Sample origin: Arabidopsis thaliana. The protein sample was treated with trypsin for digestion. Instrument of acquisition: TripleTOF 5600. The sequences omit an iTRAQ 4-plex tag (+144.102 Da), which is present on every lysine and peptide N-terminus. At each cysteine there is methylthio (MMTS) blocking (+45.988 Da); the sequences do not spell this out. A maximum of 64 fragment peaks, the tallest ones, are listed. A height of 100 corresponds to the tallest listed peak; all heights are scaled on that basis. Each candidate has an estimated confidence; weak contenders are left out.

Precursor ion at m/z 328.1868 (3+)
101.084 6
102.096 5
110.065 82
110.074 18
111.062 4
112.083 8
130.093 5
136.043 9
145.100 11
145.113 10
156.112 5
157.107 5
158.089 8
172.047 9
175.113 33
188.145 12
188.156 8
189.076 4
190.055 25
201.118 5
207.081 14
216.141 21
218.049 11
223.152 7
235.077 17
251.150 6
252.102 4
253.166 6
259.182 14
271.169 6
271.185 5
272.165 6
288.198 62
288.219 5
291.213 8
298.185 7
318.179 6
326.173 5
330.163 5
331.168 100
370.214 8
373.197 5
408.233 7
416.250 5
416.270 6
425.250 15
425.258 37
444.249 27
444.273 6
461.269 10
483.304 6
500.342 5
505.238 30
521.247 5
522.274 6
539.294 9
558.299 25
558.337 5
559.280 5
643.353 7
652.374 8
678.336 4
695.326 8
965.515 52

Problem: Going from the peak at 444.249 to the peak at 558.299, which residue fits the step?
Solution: The two peaks differ by 114.050; this matches asparagine (N), residue mass 114.043.

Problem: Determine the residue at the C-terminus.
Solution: R (arginine).

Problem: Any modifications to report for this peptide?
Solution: None.

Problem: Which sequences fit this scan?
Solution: ADLNHLR, high

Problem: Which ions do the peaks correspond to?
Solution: 175.11 [y1] | 288.20 [y2] | 425.26 [y3] | 539.29 [y4] | 652.37 [y5] | 216.14 [b1] | 331.17 [b2] | 444.25 [b3] | 558.30 [b4] | 157.11 [y1-H2O] | 158.09 [y1-NH3] | 271.17 [y2-NH3] | 408.23 [y3-NH3] | 522.27 [y4-NH3] | 318.18 [y5-NH3(2+)] | 188.15 [a1] | 416.25 [a3]

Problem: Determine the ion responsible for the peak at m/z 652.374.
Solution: That peak, m/z 652.374, is y5: the last 5 residues (LNHLR), charge 1+.

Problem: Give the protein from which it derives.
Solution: Ras-related protein RABA1h (RABA1H, Q1PEX3), residues 128 to 134 (not unique: other genes encoding it, 6).

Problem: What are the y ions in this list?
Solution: y1, y2, y3, y4 and y5.